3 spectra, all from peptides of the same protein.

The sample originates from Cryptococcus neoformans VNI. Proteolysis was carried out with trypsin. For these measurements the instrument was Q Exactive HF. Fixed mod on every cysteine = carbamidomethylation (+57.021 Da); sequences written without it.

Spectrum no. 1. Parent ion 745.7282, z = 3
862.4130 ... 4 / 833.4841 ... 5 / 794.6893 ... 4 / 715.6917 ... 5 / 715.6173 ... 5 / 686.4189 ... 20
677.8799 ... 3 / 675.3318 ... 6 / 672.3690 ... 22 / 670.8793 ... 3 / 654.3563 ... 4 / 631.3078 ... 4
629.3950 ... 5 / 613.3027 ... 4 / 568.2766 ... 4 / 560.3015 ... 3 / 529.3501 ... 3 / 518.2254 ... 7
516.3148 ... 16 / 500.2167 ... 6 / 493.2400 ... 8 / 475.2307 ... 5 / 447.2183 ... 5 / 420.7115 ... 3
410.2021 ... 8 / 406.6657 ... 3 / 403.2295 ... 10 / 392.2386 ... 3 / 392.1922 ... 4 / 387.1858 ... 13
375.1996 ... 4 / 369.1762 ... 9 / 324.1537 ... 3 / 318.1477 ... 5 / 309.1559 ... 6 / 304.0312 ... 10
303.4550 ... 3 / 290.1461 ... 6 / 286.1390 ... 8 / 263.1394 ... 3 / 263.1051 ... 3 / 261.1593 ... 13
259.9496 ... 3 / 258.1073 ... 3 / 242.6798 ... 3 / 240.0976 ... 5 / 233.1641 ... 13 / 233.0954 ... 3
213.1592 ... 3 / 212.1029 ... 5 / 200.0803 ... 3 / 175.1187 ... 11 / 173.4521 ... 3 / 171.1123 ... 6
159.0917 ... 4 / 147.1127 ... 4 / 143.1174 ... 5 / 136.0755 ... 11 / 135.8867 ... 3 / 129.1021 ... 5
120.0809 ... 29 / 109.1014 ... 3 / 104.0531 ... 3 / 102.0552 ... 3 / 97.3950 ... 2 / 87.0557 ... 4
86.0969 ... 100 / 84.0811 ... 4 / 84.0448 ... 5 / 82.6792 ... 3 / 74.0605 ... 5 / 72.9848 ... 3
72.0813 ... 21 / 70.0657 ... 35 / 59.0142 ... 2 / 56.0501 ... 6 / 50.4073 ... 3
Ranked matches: {"FLNSTSELPPNTTFGILLDR": 0.99}
Annotated peaks: 175.12 is y1, 290.15 is y2, 403.23 is y3, 516.31 is y4, 629.40 is y5, 686.42 is y6, 833.48 is y7, 672.37 is y12++, 261.16 is b2, 375.20 is b3, 233.16 is a2, 143.12 is int GI-CO, 171.11 is int GI, 212.10 is int PN, 309.16 is int PPN, 410.20 is int PPNT, 70.07 is Imm-P, 74.06 is Imm-T, 84.04 is Imm-E-H2O, 86.10 is Imm-L/I, 87.06 is Imm-N, 102.06 is Imm-E, 120.08 is Imm-F

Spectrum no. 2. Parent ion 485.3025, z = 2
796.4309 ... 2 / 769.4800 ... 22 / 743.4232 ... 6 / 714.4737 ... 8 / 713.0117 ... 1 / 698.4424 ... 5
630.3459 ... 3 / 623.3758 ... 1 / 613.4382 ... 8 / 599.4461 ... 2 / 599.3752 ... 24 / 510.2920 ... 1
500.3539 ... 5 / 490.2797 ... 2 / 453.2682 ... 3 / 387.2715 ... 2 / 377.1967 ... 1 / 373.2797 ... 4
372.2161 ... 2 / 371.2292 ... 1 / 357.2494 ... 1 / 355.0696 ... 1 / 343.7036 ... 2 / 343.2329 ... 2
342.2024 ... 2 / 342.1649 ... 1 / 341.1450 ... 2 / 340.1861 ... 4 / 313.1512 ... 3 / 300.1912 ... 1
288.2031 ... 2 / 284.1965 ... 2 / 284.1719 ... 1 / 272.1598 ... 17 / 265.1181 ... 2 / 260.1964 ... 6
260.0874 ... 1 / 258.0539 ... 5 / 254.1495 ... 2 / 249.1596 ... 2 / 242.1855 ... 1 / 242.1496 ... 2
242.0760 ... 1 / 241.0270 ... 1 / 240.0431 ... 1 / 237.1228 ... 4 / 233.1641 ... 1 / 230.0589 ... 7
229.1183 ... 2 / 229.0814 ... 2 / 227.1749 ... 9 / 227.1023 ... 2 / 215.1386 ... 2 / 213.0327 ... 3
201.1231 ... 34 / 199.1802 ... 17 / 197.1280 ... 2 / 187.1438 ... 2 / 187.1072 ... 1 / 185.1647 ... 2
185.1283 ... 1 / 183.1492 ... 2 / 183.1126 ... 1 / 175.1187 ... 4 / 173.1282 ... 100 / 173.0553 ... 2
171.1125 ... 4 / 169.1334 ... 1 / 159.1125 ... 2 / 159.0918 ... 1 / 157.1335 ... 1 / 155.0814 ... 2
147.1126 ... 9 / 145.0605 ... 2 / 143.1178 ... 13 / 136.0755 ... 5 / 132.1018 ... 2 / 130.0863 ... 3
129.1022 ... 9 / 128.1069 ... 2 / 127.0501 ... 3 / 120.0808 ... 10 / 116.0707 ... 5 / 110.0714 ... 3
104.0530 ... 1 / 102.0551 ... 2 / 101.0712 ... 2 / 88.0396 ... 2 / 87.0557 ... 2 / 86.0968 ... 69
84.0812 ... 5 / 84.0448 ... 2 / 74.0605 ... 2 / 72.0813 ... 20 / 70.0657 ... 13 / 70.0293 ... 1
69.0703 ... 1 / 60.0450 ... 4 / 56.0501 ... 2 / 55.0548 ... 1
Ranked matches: {"SIAVPELIK": 0.99}
Annotated peaks: 147.11 is y1, 260.20 is y2, 373.28 is y3, 599.38 is y5, 300.19 is y5++, 698.44 is y6, 769.48 is y7, 201.12 is b2, 272.16 is b3, 371.23 is b4, 129.10 is y1-H2O, 130.09 is y1-NH3, 242.19 is y2-H2O, 183.11 is b2-H2O, 254.15 is b3-H2O, 60.05 is a1, 173.13 is a2, 343.23 is a4, 143.12 is int AV-CO, 157.13 is int IA-CO, 169.13 is int VP-CO, 171.11 is int AV, 185.13 is int IA, 197.13 is int VP, 199.18 is int LI-CO, 227.10 is int PE, 227.17 is int LI, 284.20 is int IAV, 340.19 is int PEL, 453.27 is int PELI, 70.07 is Imm-P, 72.08 is Imm-V, 84.04 is Imm-E-H2O, 84.08 is Imm-K-NH3, 86.10 is Imm-L/I, 102.06 is Imm-E

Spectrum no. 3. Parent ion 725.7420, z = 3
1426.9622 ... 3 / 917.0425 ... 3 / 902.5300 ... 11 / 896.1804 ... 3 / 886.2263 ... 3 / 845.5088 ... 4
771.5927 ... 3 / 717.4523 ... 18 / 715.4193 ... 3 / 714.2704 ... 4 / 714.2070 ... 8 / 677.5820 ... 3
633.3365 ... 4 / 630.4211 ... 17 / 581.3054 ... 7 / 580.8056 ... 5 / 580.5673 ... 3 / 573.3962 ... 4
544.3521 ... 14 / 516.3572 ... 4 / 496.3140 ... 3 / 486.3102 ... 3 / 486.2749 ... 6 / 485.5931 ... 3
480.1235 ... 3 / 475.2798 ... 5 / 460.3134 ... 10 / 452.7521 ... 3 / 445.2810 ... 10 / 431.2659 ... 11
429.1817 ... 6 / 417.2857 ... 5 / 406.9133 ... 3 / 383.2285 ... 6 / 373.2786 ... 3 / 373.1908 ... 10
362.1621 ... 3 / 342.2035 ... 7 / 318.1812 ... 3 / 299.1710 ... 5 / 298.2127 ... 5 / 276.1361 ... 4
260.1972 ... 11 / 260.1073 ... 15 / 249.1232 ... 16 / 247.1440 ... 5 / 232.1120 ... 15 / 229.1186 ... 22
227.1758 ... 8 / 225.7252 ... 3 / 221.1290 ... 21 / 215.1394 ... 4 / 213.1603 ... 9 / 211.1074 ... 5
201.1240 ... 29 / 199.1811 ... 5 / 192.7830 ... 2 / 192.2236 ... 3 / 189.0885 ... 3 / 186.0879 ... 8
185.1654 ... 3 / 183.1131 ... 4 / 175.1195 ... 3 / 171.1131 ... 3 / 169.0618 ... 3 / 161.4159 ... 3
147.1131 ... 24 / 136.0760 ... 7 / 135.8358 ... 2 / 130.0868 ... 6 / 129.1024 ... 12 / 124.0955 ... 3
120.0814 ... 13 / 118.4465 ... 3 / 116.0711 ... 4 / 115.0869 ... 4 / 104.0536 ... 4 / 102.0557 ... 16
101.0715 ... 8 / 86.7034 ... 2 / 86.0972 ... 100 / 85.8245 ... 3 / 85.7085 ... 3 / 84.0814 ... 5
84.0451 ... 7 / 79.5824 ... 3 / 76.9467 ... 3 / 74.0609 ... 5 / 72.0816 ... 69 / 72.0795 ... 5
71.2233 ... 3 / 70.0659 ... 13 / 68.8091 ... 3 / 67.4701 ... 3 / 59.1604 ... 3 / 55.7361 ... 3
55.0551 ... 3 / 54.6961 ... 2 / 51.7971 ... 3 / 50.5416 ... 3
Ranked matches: {"EVAM(ox)KPFLVELGQSGISLIK": 0.99}
Annotated peaks: 147.11 is y1, 74.06 is y1++, 260.20 is y2, 373.28 is y3, 460.31 is y4, 573.40 is y5, 630.42 is y6, 717.45 is y7, 845.51 is y8, 902.53 is y9, 229.12 is b2, 580.81 is b10++, 129.10 is y1-H2O, 130.09 is y1-NH3, 211.11 is b2-H2O, 429.18 is b4-H2O, 102.06 is a1, 201.12 is a2, 171.11 is int VA, 185.17 is int LV-CO, 186.09 is int GQ, 199.18 is int LI-CO, 213.16 is int LV, 227.18 is int LI, 276.14 is int M(ox)K, 299.17 is int LGQ, 342.20 is int LVE, 373.19 is int M(ox)KP, 486.31 is int KPFL, 70.07 is Imm-P, 72.08 is Imm-V, 84.05 is Imm-E-H2O, 84.08 is Imm-K-NH3, 86.10 is Imm-L/I, 101.07 is Imm-Q, 104.05 is Imm-M, 120.08 is Imm-F, 581.31 is b10++ isotope

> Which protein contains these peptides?
Alanine--tRNA ligase (ALA1, J9VWG2).

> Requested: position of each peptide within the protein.
FLNSTSELPPNTTFGILLDR (568-587), SIAVPELIK (696-704), EVAMKPFLVELGQSGISLIK (839-858).

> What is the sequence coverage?
5% (49 of 1012 residues).